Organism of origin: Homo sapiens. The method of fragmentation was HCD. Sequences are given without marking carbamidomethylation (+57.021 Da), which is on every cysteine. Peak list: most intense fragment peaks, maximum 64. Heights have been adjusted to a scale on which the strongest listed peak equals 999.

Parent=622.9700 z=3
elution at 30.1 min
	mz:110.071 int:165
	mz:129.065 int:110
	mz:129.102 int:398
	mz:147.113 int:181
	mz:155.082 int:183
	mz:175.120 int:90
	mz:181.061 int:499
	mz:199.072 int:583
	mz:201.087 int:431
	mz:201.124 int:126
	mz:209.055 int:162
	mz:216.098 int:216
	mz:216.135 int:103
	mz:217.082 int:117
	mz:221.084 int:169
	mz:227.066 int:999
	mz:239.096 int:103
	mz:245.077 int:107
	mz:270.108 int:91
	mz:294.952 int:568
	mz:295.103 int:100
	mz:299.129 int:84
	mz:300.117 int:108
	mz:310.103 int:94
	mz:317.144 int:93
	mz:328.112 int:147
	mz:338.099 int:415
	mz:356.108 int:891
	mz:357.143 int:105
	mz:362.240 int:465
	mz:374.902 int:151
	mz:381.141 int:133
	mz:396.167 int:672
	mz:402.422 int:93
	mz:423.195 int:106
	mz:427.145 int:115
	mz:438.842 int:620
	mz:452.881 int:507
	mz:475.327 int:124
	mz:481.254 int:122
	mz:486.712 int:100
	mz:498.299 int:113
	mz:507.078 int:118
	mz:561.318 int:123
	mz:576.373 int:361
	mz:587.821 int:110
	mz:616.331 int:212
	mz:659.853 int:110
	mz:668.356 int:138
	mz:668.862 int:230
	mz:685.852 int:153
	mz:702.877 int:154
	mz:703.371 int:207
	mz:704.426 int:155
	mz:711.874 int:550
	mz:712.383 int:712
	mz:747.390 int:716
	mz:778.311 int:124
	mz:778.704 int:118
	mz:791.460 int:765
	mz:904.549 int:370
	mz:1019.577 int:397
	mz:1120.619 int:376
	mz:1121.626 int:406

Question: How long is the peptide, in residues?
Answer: A total of 17 residues.

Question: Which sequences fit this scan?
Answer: EDEASSQTDLSQTISKK
Chance of being right: 99%
Other possibilities: none in contention

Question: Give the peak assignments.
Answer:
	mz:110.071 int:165 ?
	mz:129.065 int:110 ?
	mz:129.102 int:398 y(1)-H2O
	mz:147.113 int:181 y(1)
	mz:155.082 int:183 ?
	mz:175.120 int:90 ?
	mz:181.061 int:499 ?
	mz:199.072 int:583 ?
	mz:201.087 int:431 EA internal
	mz:201.124 int:126 LS internal
	mz:209.055 int:162 ?
	mz:216.098 int:216 SQ internal
	mz:216.135 int:103 SK internal
	mz:217.082 int:117 a(2)
	mz:221.084 int:169 ?
	mz:227.066 int:999 b(2)-H2O
	mz:239.096 int:103 ?
	mz:245.077 int:107 b(2)
	mz:270.108 int:91 ?
	mz:294.952 int:568 ?
	mz:295.103 int:100 ?
	mz:299.129 int:84 ?
	mz:300.117 int:108 ?
	mz:310.103 int:94 ?
	mz:317.144 int:93 SQT internal
	mz:328.112 int:147 ?
	mz:338.099 int:415 ?
	mz:356.108 int:891 b(3)-H2O
	mz:357.143 int:105 ?
	mz:362.240 int:465 y(3)
	mz:374.902 int:151 ?
	mz:381.141 int:133 ?
	mz:396.167 int:672 ?
	mz:402.422 int:93 ?
	mz:423.195 int:106 ?
	mz:427.145 int:115 b(4)-H2O
	mz:438.842 int:620 ?
	mz:452.881 int:507 ?
	mz:475.327 int:124 y(4)
	mz:481.254 int:122 ?
	mz:486.712 int:100 ?
	mz:498.299 int:113 ?
	mz:507.078 int:118 ?
	mz:561.318 int:123 ?
	mz:576.373 int:361 y(5)
	mz:587.821 int:110 ?
	mz:616.331 int:212 y(11)-NH3 2+
	mz:659.853 int:110 y(12)-NH3 2+
	mz:668.356 int:138 y(12) 2+
	mz:668.862 int:230 ?
	mz:685.852 int:153 ?
	mz:702.877 int:154 y(13)-H2O 2+
	mz:703.371 int:207 y(13)-NH3 2+
	mz:704.426 int:155 y(6)
	mz:711.874 int:550 y(13) 2+
	mz:712.383 int:712 ?
	mz:747.390 int:716 y(14) 2+
	mz:778.311 int:124 ?
	mz:778.704 int:118 ?
	mz:791.460 int:765 y(7)
	mz:904.549 int:370 y(8)
	mz:1019.577 int:397 y(9)
	mz:1120.619 int:376 y(10)
	mz:1121.626 int:406 y(10) 13C